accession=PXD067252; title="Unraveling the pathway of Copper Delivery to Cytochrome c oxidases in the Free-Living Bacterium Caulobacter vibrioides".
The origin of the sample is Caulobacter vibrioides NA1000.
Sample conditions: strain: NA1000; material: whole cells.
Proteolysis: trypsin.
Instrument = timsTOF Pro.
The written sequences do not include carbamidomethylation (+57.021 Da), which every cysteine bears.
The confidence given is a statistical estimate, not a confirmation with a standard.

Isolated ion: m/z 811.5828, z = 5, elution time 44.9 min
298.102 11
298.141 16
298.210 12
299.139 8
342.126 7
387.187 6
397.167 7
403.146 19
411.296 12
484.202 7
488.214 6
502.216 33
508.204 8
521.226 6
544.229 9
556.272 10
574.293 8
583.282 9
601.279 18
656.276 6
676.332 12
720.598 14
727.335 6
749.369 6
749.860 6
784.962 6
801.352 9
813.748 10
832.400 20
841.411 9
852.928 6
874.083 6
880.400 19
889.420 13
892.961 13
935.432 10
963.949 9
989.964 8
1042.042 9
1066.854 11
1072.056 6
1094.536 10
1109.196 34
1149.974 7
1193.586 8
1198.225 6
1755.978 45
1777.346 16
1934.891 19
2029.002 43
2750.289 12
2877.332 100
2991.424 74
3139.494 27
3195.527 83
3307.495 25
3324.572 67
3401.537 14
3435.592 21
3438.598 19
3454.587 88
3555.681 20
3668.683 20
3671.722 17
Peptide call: VSEADVEEGFIGADDHDEHMDLRPPVVTIMGHVDHGK
Confidence in the match: strong
Monoisotopic mass: 4052.8633 Da
Source protein: Translation initiation factor IF-2 (infB, Q9AC25)
Residues: 484-520
Species: Caulobacter vibrioides
Assigned peaks:
298.141: b3-H2O
387.187: b4
403.146: int SEAD
484.202: b5-H2O
502.216: b5
583.282: b6-H2O
601.279: b6
749.369: y7
880.400: y8
1094.536: y10
1149.974: b21++
1193.586: y11
1755.978: y16
2750.289: y24
2991.424: y27
3195.527: y29
3307.495: y30-NH3
3324.572: y30
3435.592: y31-H2O